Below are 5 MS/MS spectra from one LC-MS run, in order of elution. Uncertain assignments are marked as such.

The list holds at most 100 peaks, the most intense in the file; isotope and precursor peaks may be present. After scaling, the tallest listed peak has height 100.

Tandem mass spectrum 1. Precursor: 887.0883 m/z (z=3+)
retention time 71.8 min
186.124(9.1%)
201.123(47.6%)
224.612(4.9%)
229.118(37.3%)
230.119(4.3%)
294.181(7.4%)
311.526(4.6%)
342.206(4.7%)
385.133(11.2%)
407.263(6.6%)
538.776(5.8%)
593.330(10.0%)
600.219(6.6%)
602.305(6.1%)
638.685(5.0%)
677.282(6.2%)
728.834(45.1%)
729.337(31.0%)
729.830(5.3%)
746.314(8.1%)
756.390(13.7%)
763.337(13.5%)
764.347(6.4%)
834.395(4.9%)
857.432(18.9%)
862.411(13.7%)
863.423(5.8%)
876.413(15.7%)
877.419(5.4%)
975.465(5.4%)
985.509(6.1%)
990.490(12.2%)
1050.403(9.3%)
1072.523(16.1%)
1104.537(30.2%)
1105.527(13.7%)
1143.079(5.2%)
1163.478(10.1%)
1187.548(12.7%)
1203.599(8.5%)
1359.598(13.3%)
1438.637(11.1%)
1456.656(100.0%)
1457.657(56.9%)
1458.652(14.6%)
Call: unknown

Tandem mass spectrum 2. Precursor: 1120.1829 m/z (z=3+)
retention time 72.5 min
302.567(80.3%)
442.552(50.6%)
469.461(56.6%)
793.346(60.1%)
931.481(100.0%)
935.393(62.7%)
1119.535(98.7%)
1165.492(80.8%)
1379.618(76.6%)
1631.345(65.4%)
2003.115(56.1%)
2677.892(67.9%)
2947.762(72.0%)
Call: KLGLDEQFPGVEEADGEYTLTEAAETDDGTR isolated at M+2, probability 0.60
Fragment ions:
935.393 → y9
1165.492 → y11 +TE
1379.618 → y13 +TL
931.481 → b8

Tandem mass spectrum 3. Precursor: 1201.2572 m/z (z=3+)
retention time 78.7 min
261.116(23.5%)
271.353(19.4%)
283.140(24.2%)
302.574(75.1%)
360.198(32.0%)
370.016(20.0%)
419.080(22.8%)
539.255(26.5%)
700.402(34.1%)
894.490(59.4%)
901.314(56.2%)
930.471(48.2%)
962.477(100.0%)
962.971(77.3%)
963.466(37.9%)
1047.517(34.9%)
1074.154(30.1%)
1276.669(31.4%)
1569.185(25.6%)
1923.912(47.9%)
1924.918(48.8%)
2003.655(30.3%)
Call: TAQGYTELDASSLAVGLPEGLM(+15.99)GNSEVGHLNIGAGR isolated at M+1, probability 0.60
Fragment ions:
360.198 → y4
700.402 → y7 +LNI
894.490 → y9 +GH
1923.912 → y19
962.477 → y19^2
1047.517 → y21^2 +GL
930.471 → y19-64^2
283.140 → b3-18
962.971 → y19^2+i
963.466 → y19^2+2i
1924.918 → y19+i

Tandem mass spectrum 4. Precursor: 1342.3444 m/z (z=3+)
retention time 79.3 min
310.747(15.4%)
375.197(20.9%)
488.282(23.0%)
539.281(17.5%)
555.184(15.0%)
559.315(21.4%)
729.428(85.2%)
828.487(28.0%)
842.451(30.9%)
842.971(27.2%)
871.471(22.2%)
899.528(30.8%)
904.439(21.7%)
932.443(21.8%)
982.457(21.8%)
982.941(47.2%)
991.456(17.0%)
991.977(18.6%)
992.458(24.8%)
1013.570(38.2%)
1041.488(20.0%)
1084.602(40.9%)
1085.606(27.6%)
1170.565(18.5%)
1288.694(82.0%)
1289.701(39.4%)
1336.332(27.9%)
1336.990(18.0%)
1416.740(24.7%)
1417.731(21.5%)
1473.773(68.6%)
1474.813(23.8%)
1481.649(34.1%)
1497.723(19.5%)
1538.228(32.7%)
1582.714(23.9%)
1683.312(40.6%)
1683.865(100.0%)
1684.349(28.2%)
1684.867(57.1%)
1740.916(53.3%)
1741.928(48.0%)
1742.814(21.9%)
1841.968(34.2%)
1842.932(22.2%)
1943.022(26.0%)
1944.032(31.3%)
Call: QLDSITPGHPEAHDTPGVEVTTGPLGQGFANAVGLAIAER isolated at M+2, probability 0.90
Explained intensity: 66% | Residues the ladder does not order: Q1-T6, P7-E19, P24-L25, G28-F29, G34-L35, A38-R40
Fragment ions:
375.197 → y3 +AER
488.282 → y4 +I
559.315 → y5 +A
729.428 → y7 +GL
828.487 → y8 +V
899.528 → y9 +A
1013.570 → y10 +N
1084.602 → y11 +A
1288.694 → y13 +GF
1416.740 → y14 +Q
1473.773 → y15 +G
842.451 → y17^2 +PL
1740.916 → y18 +G
1841.968 → y19 +T
1943.022 → y20 +T
1683.312 → y34^2
991.456 → b19^2
1170.565 → b23^2
539.281 → b5-18
932.443 → b9-17
1481.649 → b14-17
1582.714 → b15-17
982.457 → b19-18^2
982.941 → b19-17^2
1085.606 → y11+i
1289.701 → y13+i
1417.731 → y14+i
1741.928 → y18+i
1944.032 → y20+i

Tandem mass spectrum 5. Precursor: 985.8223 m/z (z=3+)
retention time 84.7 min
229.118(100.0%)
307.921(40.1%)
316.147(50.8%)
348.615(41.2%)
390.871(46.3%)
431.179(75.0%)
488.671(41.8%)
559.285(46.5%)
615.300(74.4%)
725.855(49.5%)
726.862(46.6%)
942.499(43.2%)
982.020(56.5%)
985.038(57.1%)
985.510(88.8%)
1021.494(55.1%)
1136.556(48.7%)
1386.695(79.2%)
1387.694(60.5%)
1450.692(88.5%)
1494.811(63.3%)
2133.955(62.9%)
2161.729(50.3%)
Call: DLSDIAPSGGLFTQTPM(+15.99)ANSELFEQIR isolated at M+2, probability 0.60
Fragment ions:
1450.692 → y12
725.855 → y12^2
229.118 → b2 +DL
316.147 → b3 +S
431.179 → b4 +D
615.300 → b6 +IA
559.285 → y9-18^2
1386.695 → y12-64
1387.694 → y12-64+i

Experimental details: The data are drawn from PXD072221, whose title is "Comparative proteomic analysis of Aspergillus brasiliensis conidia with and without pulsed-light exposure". Sample origin: Aspergillus brasiliensis CBS 101740. Conditions of this sample: strain: CBS 101740; material: conidia; treatment: pulsed light; dose: 1.24 J/cm2. Digestion was done with trypsin. Acquisition was done on Q Exactive HF.